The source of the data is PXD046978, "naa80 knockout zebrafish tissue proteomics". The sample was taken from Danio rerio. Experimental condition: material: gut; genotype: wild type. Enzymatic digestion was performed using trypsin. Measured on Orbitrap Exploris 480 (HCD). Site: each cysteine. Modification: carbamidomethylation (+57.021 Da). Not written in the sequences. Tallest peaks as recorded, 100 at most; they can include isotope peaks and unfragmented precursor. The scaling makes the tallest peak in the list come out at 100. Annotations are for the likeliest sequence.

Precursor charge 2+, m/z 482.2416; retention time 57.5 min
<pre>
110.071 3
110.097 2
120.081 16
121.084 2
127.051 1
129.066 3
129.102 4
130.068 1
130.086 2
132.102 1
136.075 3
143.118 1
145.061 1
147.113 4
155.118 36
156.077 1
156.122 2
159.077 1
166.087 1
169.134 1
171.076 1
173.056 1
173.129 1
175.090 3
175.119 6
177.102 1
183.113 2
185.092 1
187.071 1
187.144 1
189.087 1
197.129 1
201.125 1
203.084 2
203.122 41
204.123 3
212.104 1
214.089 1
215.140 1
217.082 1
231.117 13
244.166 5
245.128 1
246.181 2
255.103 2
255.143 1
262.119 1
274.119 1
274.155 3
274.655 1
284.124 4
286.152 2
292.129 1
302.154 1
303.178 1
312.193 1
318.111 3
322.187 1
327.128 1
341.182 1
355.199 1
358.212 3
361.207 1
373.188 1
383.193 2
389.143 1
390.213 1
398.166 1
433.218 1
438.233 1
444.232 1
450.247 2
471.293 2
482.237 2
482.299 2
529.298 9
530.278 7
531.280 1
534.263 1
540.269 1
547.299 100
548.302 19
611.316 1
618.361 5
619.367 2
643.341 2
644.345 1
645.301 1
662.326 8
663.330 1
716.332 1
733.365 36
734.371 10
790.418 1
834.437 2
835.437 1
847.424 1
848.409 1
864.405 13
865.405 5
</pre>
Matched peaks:
175.119  y1 +R
303.178  y2 +Q
450.247  y3 +F
547.299  y4 +P
274.155  y4 2+
662.326  y5 +D
733.365  y6 +A
864.405  y7 +M
231.117  b2 +VM
302.154  b3 +A
286.152  y2-NH3
433.218  y3-NH3
530.278  y4-NH3
645.301  y5-NH3
716.332  y6-NH3
203.122  a2
159.077  internal AD-CO
175.090  internal MA-CO
187.071  internal AD
203.084  internal MA
245.128  internal PF
284.124  internal ADP
318.111  internal MAD
373.188  internal PFQ
120.081  imm(F)
121.084  imm(F) iso1
204.123  a2 iso1
274.655  y4 2+ iso1
531.280  y4-NH3 iso1
548.302  y4 iso1
663.330  y5 iso1
734.371  y6 iso1
865.405  y7 iso1
Proposed peptides: {"VMADPFQR": 0.99}
Precursor error: +4.4 ppm
Matched intensity: 68%
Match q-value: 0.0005
Source protein: Uncharacterized protein ces2b (ces2b, A0A8M9PZ17)
Residues: 1312-1319
Organism: Danio rerio
Precursor neutral mass: 962.469 Da
Residues the ladder does not order: none